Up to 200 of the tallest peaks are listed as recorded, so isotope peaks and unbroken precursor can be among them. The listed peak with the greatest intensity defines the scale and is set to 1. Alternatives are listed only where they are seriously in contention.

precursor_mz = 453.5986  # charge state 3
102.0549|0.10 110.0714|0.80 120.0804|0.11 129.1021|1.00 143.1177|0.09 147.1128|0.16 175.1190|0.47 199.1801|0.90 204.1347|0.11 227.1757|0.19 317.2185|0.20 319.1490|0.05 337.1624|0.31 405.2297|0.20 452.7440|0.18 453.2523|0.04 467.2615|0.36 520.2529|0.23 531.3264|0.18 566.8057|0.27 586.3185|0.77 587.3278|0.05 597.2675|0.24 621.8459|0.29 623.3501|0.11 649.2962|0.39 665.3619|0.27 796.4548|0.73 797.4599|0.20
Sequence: LLAQHPLPGDLGK
Conf.: firm
Not ruled out: none in contention
Modifications: none; Formula: C62H103N17O17; Calculated mass: 1357.7718 Da; Explained intensity: 68%; Backbone bonds with an ion: 8 of 12; From protein: ATP-dependent DNA helicase DinG (dinG, Q88NS9); Protein positions: 297-309; Precursor neutral mass: 1357.774 Da; Order not shown by the fragments: A3-Q4, P6-L7, P8-D10
Peak identities:
  147.11 y1 +K
  204.13 y2 +G
  317.22 y3 +L
  586.32 y6 +PGD
  796.45 y8 +PL
  467.26 y9++ +H
  566.81 y11++ +AQ
  623.35 y12++ +L
  227.18 b2 +LL
  129.10 y1-H2O
  199.18 a2
  337.16 internal-AQH
  110.07 H immonium
  797.46 y8 isotope

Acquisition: Taxon: Pseudomonas putida KT2440. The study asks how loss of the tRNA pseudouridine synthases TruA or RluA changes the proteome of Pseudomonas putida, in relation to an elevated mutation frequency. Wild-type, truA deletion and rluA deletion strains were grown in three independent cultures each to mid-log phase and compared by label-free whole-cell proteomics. Sample details: strain: PaW85 (KT2440 isogenic); material: whole cells; genotype: truA deletion; medium: M9 glucose + casamino acids; time: mid-log phase. The proteins had been digested by trypsin. The measurements were made on LTQ Orbitrap XL.